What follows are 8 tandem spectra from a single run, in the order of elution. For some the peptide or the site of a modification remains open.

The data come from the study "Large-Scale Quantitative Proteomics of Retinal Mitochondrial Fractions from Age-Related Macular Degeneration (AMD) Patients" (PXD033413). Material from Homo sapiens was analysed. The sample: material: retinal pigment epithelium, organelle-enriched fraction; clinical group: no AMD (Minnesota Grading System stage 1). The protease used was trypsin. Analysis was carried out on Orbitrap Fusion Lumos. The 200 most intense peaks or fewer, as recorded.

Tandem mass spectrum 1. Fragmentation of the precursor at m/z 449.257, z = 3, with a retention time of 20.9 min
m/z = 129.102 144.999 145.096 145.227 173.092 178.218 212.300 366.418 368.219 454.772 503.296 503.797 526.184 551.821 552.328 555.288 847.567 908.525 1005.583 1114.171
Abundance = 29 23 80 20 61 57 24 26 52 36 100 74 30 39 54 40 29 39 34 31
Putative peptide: TAAPPPKKPEGPR, fairly high
Calculated monoisotopic mass: 1344.7514 Da; Bonds covered: 5 of 12; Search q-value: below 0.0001; Residues whose order the peaks leave open: T1-A2, P6-K8, P9-R13
What each peak is: a2 (145.096); b2 (173.092); y10+++ (368.219); y8++ (454.772); y9++ (503.296); y9++ isotope (503.797); y10++ (551.821); y5 (555.288); y8 (908.525); y9 (1005.583)

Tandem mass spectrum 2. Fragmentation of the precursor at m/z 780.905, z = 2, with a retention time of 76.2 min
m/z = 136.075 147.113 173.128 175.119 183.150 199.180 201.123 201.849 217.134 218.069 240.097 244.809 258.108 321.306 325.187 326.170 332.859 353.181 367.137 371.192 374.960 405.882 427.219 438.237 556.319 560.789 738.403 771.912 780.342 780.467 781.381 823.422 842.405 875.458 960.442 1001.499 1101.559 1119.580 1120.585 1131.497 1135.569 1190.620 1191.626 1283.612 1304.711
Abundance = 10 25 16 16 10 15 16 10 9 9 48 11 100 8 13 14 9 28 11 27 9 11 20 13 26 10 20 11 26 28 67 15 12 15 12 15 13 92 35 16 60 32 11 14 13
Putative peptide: EQIAPFHTEFTIK, high
Calculated monoisotopic mass: 1559.7984 Da; Bonds covered: 6 of 12; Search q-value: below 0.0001; Residues whose order the peaks leave open: E1-Q2, P5-F6, T8-I12
What each peak is: y1 (147.113); b2-H2O (240.097); b2 (258.108); b3-H2O (353.181); b3 (371.192); y7++ (438.237); y6 (738.403); y7 (875.458); y9-H2O (1101.559); y9 (1119.580); y9 isotope (1120.585); y10 (1190.620); y10 isotope (1191.626); b11-H2O (1283.612)

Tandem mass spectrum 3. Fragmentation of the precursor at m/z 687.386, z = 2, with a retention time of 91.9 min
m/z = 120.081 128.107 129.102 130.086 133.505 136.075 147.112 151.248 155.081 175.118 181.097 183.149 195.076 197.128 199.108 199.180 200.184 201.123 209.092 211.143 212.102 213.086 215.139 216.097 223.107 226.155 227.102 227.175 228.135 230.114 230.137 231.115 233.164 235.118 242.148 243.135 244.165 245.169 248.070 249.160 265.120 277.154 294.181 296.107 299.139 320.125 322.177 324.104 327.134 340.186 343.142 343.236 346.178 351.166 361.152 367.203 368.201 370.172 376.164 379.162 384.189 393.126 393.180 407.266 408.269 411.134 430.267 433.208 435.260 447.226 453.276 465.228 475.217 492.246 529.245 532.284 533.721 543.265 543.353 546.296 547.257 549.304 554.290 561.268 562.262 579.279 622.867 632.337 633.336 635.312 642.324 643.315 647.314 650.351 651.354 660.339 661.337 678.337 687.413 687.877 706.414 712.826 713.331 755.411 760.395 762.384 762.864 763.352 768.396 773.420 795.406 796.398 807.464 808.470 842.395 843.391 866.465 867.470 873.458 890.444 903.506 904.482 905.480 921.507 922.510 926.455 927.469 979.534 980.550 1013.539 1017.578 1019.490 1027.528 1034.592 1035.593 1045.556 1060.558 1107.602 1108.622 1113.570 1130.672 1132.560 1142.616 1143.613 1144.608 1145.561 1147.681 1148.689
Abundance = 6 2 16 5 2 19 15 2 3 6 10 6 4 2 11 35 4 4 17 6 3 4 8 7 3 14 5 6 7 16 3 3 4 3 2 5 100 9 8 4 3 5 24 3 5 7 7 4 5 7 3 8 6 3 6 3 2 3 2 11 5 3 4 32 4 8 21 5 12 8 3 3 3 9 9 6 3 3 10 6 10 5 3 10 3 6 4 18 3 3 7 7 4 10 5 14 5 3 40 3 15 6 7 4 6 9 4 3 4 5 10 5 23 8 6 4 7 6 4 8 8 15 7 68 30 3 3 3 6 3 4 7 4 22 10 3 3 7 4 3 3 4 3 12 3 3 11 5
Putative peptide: EPLINTYISVPK, high
Calculated monoisotopic mass: 1372.7602 Da; Bonds covered: 11 of 11; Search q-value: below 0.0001; Residues whose order the peaks leave open: none
What each peak is: y1-H2O (129.102); y1-NH3 (130.086); Imm-Y (136.075); y1 (147.112); int(PL-CO) (183.149); int(VP) (197.128); a2 (199.108); int(LI-CO) (199.180); int(LI-CO) isotope (200.184); int(IS) (201.123); b2-H2O (209.092); int(PL) (211.143); int(NT) (216.097); y2-H2O (226.155); b2 (227.102); int(LI) (227.175); int(IN) (228.135); y2 (244.165); y2 isotope (245.169); int(YI-CO) (249.160); int(TY) (265.120); int(YI) (277.154); b3-H2O (322.177); b3 (340.186); y3 (343.236); int(NTY-H2O) (361.152); int(NTY) (379.162); y4 (430.267); b4-H2O (435.260); b4 (453.276); int(INTY) (492.246); y5 (543.353); b5-H2O (549.304); y11++ (622.867); b6-H2O (650.351); b6-H2O isotope (651.354); y6 (706.414); y7 (807.464); y7 isotope (808.470); y8-H2O (903.506); y8-NH3 (904.482); y8-NH3 isotope (905.480); y8 (921.507); y8 isotope (922.510); b9-H2O (1013.539); y9-NH3 (1017.578); y9 (1034.592); y9 isotope (1035.593); b10-NH3 (1113.570); y10 (1147.681); y10 isotope (1148.689)

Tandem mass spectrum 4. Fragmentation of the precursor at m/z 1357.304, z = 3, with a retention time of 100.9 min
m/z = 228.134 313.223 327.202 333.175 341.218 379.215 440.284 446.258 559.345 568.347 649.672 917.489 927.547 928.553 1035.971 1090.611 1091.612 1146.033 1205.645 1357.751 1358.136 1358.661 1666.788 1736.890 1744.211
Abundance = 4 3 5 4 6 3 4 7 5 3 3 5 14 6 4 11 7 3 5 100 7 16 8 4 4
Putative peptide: LGGLVQPHDGQC(+57.02)HLNEANEYTASNQMDYPSLALLGEK, fairly high
Calculated monoisotopic mass: 4068.8946 Da; Bonds covered: 11 of 36; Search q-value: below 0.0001; Residues whose order the peaks leave open: L1-G3, P7-D9, G10-M26, P29-A32, G35-K37
What each peak is: b3 (228.134); a4 (313.223); int(GGLV) (327.202); y3 (333.175); b4 (341.218); b5 (440.284); y4 (446.258); y5 (559.345); b6 (568.347); b9 (917.489); y9 (927.547); y9 isotope (928.553); y10 (1090.611); y10 isotope (1091.612); y11 (1205.645)

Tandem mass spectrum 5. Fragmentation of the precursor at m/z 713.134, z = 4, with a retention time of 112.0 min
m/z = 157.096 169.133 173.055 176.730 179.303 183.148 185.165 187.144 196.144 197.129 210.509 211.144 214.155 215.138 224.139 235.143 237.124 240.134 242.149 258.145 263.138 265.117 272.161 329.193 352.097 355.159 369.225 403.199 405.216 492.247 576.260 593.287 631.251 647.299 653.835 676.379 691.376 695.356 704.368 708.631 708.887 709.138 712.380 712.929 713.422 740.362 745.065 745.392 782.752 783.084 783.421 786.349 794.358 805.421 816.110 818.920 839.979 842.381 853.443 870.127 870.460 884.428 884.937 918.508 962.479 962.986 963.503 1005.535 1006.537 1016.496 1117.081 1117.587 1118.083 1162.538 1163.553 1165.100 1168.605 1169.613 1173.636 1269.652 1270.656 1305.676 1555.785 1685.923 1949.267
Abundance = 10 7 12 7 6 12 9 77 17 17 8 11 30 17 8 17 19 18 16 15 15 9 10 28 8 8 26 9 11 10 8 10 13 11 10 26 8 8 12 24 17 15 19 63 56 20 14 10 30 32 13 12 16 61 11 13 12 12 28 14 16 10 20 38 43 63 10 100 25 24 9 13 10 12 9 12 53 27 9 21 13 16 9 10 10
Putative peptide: QIYVISTVTRPVPLEHYLFTGNSSK, fairly high
Calculated monoisotopic mass: 2848.5123 Da; Bonds covered: 9 of 24; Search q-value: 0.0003; Residues whose order the peaks leave open: Q1-I2, S6-H16, G21-K25
What each peak is: a2 (214.155); b2-H2O (224.139); b2 (242.149); b3 (405.216); y5 (492.247); y6-NH3 (576.260); y6 (593.287); precursor-H2O++++ (708.631); precursor-NH3++++ (708.887); precursor-NH3++++ isotope (709.138); y7 (740.362); y20+++ (745.065); y21+++ (782.752); y21+++ isotope (783.084); y21+++ 2nd isotope (783.421); b15-H2O++ (839.979); y8 (853.443); y23+++ (870.127); y23+++ isotope (870.460); y9 (1016.496); y20++ (1117.081); y20++ isotope (1117.587); y20++ 2nd isotope (1118.083); y21-NH3++ (1165.100); y21++ (1173.636)
Further peaks fit a co-eluting peptide: GVTYSLESFLGPR [z=2] - b2 (157.096); b3 (258.145); y3 (329.193); y6 (676.379); y7 (805.421); y8 (918.508); y9 (1005.535); y10 (1168.605); y11 (1269.652)

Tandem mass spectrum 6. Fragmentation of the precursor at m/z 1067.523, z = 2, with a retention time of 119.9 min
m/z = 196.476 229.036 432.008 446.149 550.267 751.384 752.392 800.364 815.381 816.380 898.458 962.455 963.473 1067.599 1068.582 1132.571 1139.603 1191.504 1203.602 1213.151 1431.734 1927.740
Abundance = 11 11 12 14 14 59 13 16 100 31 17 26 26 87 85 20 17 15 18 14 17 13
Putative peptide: TLMSAEANLAGLFPPNGM(+15.99)QR, fairly high
Calculated monoisotopic mass: 2133.0347 Da; Bonds covered: 5 of 19; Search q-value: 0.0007; Residues whose order the peaks leave open: T1-E6, A7-L9, G11-L12, P14-R20
What each peak is: y14++ (751.384); b8-H2O (800.364); y7 (815.381); y7 isotope (816.380); y8-CH4SO (898.458); y8 (962.455); y10 (1132.571); y11-CH4SO (1139.603); y11 (1203.602)

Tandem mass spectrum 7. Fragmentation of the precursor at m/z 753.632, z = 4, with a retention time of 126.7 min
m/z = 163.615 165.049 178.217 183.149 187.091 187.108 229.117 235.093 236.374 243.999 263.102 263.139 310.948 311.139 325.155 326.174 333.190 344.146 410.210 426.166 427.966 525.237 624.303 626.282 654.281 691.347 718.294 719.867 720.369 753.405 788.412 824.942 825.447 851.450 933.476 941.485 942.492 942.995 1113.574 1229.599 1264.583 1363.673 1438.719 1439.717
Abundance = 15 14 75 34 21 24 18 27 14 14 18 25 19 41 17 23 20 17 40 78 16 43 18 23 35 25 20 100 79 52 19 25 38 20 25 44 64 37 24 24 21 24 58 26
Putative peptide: VDC(+57.02)SGLGPHIMPVPIPLDTAHLDLSSNR, fairly high
Calculated monoisotopic mass: 3010.5005 Da; Bonds covered: 7 of 27; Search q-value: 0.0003; Residues whose order the peaks leave open: V1-P12, P14-I15, P16-L17, T19-A20, H21-L22, D23-R28
What each peak is: a2 (187.108); int(PLD) (326.174); y11+++ (410.210); y6 (691.347); y13++ (719.867); y13++ isotope (720.369); y15++ (824.942); y15++ isotope (825.447); y8 (941.485); y10 (1113.574); b12 (1264.583); b13 (1363.673); y13 (1438.719); y13 isotope (1439.717)

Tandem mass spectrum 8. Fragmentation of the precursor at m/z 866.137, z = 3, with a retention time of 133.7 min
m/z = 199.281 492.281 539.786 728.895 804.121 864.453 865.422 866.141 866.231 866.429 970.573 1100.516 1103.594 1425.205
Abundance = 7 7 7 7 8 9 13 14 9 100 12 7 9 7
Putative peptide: ADPVRPIDPAAWLSHTAALTGALPR, low
What each peak is: y23+++ (804.121); b8 (864.453); precursor+++ (866.141); y10 (970.573); b11 (1103.594)